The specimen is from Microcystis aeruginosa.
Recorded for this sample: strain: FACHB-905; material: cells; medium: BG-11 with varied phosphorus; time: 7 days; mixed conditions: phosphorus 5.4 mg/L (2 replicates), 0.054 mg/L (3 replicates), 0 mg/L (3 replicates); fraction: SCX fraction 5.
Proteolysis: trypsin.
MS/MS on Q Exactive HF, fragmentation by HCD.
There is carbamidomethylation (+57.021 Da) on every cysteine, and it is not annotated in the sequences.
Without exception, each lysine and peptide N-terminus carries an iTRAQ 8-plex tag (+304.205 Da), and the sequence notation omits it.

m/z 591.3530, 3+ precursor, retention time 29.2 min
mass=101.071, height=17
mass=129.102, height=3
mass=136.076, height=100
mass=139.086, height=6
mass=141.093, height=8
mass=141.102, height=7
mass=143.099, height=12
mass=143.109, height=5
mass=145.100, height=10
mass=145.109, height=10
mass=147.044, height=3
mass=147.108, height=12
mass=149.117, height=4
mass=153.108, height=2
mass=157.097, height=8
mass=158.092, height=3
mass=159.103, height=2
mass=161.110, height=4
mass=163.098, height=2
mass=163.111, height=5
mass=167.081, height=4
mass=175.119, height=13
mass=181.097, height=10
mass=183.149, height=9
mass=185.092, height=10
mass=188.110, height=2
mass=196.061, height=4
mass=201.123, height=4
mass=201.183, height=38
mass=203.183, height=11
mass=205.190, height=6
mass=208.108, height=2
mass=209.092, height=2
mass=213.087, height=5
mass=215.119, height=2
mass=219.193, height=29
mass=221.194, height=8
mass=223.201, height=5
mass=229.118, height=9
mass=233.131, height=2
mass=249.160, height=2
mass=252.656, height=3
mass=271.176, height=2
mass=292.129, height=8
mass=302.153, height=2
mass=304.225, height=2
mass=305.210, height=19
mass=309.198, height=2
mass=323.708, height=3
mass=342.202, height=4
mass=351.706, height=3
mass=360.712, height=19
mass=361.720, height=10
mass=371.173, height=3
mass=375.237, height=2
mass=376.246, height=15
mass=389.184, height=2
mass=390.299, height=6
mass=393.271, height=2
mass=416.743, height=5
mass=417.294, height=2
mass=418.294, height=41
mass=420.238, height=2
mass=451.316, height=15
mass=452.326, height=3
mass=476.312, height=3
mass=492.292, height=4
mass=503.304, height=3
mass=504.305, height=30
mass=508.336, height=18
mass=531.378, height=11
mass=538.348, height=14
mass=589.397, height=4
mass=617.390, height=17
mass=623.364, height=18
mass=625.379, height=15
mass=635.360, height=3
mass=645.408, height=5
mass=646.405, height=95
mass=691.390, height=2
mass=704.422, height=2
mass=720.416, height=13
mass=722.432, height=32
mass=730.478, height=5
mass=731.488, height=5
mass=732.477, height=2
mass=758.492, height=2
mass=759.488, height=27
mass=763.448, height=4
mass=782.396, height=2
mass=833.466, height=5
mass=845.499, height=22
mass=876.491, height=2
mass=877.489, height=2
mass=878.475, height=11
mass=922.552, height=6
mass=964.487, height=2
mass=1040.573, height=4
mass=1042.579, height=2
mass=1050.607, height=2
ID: IIDIYQPSSK - very strong
PTMs: only the fixed ones
Share of listed intensity explained: 44%
Cleavages seen: 9 of 9
Species: Microcystis aeruginosa
Precursor neutral mass: 1771.037 Da
Residues whose order the peaks leave open: none
Matched peaks:
y1	451.316
y2	538.348
y3	625.379
y4	722.432
y4++	361.720
b1	418.294
b2	531.378
b3	646.405
b4	759.488
b5	922.552
b6	1050.607
y4-H2O	704.422
y5-NH3	833.466
y5-H2O++	416.743
a1	390.299
a4	731.488
IDI internal	342.202
Q immonium	101.071
Y immonium	136.076
tag ion	305.210